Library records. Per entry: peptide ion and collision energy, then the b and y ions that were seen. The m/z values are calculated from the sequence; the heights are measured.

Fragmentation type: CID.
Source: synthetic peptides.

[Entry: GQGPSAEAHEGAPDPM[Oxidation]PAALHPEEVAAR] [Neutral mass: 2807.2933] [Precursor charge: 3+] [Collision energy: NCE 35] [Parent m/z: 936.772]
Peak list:
317.193 / 7 (y3),
340.162 / 4 (b4),
386.203 / 6 (y7++),
416.262 / 32 (y4),
418.188 / 6 (b9++),
427.194 / 1 (b5),
454.733 / 16 (y8++),
482.710 / 6 (b10++),
498.231 / 11 (b6),
545.304 / 23 (y5),
546.739 / 16 (b12++),
546.793 / 16 (y10++),
582.312 / 5 (y11++),
595.265 / 7 (b13++),
627.273 / 8 (b7),
630.838 / 147 (y12++),
652.779 / 6 (b14++),
674.347 / 9 (y6),
698.310 / 16 (b8),
701.305 / 1 (b15++),
704.356 / 11 (y13++),
752.882 / 999 (y14++),
771.400 / 401 (y7),
774.823 / 28 (b16++),
810.396 / 12 (y15++),
835.369 / 83 (b9),
858.922 / 231 (y16++),
894.386 / 108 (b19++),
894.441 / 108 (y17++),
908.458 / 227 (y8),
964.412 / 90 (b10),
1021.433 / 127 (b11),
1021.543 / 127 (y9),
1092.470 / 276 (b12),
1092.580 / 276 (y10),
1156.042 / 53 (y22++),
1163.617 / 11 (y11),
1189.523 / 7 (b13),
1191.561 / 14 (y23++),
1260.670 / 201 (y12),
1283.603 / 16 (y25++),
1304.550 / 559 (b14),
1376.143 / 1 (y27++),
1401.603 / 2 (b15),
1504.758 / 27 (y14),
1548.638 / 41 (b16),
1716.728 / 3 (b18),
1716.837 / 3 (y16),
1787.765 / 2 (b19),
1787.875 / 2 (y17),
1844.896 / 1 (y18),
1900.849 / 4 (b20)

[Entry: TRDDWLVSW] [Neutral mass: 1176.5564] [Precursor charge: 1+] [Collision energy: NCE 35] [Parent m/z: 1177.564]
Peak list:
373.183 / 94 (b3),
391.198 / 30 (y3),
488.210 / 999 (b4),
504.282 / 3 (y4),
674.289 / 145 (b5),
690.361 / 2 (y5),
787.373 / 205 (b6),
805.388 / 5 (y6),
886.442 / 341 (b7),
920.415 / 12 (y7),
973.474 / 272 (b8),
1076.516 / 44 (y8)

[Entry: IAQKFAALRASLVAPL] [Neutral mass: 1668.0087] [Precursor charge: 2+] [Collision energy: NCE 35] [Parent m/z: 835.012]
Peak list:
300.192 / 86 (y3),
313.187 / 22 (b3),
399.260 / 10 (y4),
422.258 / 1 (b8++),
441.282 / 18 (b4),
470.303 / 4 (y9++),
500.309 / 14 (b9++),
505.821 / 7 (y10++),
512.344 / 28 (y5),
535.827 / 18 (b10++),
541.340 / 8 (y11++),
579.343 / 39 (b11++),
588.350 / 58 (b5),
599.376 / 23 (y6),
614.874 / 49 (y12++),
635.885 / 125 (b12++),
659.388 / 77 (b6),
670.413 / 21 (y7),
678.922 / 29 (y13++),
685.419 / 575 (b13++),
720.938 / 999 (b14++),
730.425 / 72 (b7),
742.951 / 33 (y14++),
769.464 / 188 (b15++),
778.470 / 41 (y15++),
826.515 / 90 (y8),
843.509 / 39 (b8),
939.599 / 67 (y9),
999.610 / 97 (b9),
1010.636 / 90 (y10),
1070.647 / 81 (b10),
1081.673 / 132 (y11),
1157.679 / 96 (b11),
1228.741 / 161 (y12),
1270.763 / 116 (b12),
1356.836 / 18 (y13),
1369.831 / 342 (b13),
1440.869 / 491 (b14),
1484.895 / 3 (y14)

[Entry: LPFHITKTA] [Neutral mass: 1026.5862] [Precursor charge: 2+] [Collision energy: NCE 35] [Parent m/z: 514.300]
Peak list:
191.103 / 125 (y2),
211.144 / 65 (b2),
248.139 / 2 (b4++),
319.198 / 51 (y3),
335.698 / 58 (y6++),
355.205 / 14 (b6++),
358.213 / 56 (b3),
409.232 / 297 (y7++),
419.253 / 292 (b7++),
420.245 / 165 (y4),
457.758 / 666 (y8++),
469.777 / 999 (b8++),
495.271 / 187 (b4),
533.329 / 176 (y5),
608.355 / 194 (b5),
670.388 / 208 (y6),
709.403 / 95 (b6),
817.457 / 156 (y7),
837.498 / 534 (b7),
914.509 / 47 (y8),
938.546 / 14 (b8)

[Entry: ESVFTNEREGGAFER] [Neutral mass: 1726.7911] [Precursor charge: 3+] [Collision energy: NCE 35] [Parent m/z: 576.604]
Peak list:
175.119 / 11 (y1),
217.082 / 9 (b2),
226.119 / 10 (y3++),
261.637 / 11 (y4++),
290.148 / 20 (y5++),
304.162 / 42 (y2),
316.150 / 11 (b3),
318.659 / 38 (y6++),
383.180 / 18 (y7++),
451.230 / 209 (y3),
461.230 / 147 (y8++),
463.219 / 10 (b4),
522.267 / 59 (y4),
525.752 / 157 (y9++),
575.262 / 1 (b10++),
579.289 / 15 (y5),
582.773 / 243 (y10++),
633.297 / 999 (y11++),
636.310 / 145 (y6),
639.291 / 8 (b12++),
678.309 / 15 (b6),
706.831 / 658 (y12++),
756.365 / 136 (y13++),
765.353 / 49 (y7),
777.347 / 18 (b14++),
799.882 / 34 (y14++),
807.352 / 3 (b7),
921.454 / 1 (y8),
963.453 / 3 (b8)

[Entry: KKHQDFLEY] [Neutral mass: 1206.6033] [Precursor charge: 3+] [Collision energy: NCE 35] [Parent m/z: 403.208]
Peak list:
129.102 / 3 (b2++),
182.081 / 535 (y1),
197.632 / 1 (b3++),
257.197 / 4 (b2),
261.661 / 2 (b4++),
311.124 / 21 (y2),
319.174 / 7 (b5++),
392.709 / 9 (b6++),
424.208 / 1 (y3),
476.214 / 1 (y7++),
513.772 / 999 (b8++),
522.315 / 10 (b4),
540.261 / 1 (y8++),
571.276 / 2 (y4),
637.342 / 1 (b5),
686.303 / 1 (y5),
784.410 / 1 (b6),
814.362 / 1 (y6),
897.494 / 1 (b7)

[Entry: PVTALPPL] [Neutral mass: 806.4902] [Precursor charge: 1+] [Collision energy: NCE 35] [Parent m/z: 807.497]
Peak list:
229.155 / 39 (y2),
298.176 / 26 (b3),
326.207 / 999 (y3),
369.213 / 96 (b4),
439.292 / 29 (y4),
482.297 / 341 (b5),
510.329 / 2 (y5),
579.350 / 109 (b6),
611.376 / 10 (y6),
676.403 / 10 (b7),
710.445 / 1 (y7)

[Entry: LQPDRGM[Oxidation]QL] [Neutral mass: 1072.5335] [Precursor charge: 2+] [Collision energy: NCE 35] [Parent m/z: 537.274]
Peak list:
242.150 / 349 (b2),
260.160 / 8 (y2),
310.663 / 1 (y5++),
339.203 / 6 (b3),
368.176 / 1 (y6++),
407.697 / 5 (b7++),
416.703 / 389 (y7++),
454.230 / 9 (b4),
464.217 / 6 (y4),
471.727 / 82 (b8++),
480.732 / 19 (y8++),
610.331 / 5 (b5),
620.318 / 10 (y5),
667.352 / 3 (b6),
735.345 / 2 (y6),
814.388 / 22 (b7),
832.398 / 999 (y7),
942.446 / 1 (b8),
960.457 / 1 (y8)